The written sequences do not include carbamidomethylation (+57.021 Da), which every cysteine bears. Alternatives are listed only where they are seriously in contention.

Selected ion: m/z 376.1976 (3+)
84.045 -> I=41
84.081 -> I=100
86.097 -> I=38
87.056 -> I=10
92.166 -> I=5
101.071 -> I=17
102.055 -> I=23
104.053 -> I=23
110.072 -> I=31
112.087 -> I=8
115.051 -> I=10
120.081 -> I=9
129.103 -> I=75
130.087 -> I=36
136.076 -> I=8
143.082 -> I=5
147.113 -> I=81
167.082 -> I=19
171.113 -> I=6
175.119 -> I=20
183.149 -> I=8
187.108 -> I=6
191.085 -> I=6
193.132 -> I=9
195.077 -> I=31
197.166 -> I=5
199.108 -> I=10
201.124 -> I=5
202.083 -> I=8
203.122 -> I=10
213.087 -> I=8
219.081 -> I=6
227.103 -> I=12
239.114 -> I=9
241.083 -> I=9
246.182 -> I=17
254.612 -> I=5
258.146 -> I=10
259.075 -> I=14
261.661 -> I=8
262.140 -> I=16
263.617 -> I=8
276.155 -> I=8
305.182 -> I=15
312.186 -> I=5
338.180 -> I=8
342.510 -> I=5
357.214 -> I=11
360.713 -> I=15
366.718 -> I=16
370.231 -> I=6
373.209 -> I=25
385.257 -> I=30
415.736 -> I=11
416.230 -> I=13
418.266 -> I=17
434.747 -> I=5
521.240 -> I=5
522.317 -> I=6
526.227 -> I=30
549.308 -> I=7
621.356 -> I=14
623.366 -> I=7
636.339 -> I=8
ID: EEERPLPEK
Estimated probability: 0.99
Runners-up: none
Molecular formula: C48H79N13O18
Calculated mass: 1125.5666 Da
Mass error: +3.9 ppm
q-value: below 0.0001
Protein match: Potassium voltage-gated channel subfamily A member 1 (Kcna1, P16388)
Protein positions: 139-147
Organism: Mus musculus
Measured neutral mass: 1125.571 Da
Order not fixed by the main ion series: R4-L6
Ion assignments: 147.113 y1; 276.155 y2; 373.209 y3; 187.108 y3++; 370.231 y6++; 434.747 y7++; 129.103 y1-H2O; 130.087 y1-NH3; 258.146 y2-H2O; 241.083 b2-H2O; 526.227 b4-H2O; 263.617 b4-H2O++; 102.055 a1; 84.045 imm. E-H2O; 84.081 imm. K-NH3; 86.097 imm. L/I; 112.087 imm. R-NH3

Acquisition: Sample organism: Mus musculus. The protease used was trypsin. Data were collected with HCD fragmentation on Q Exactive.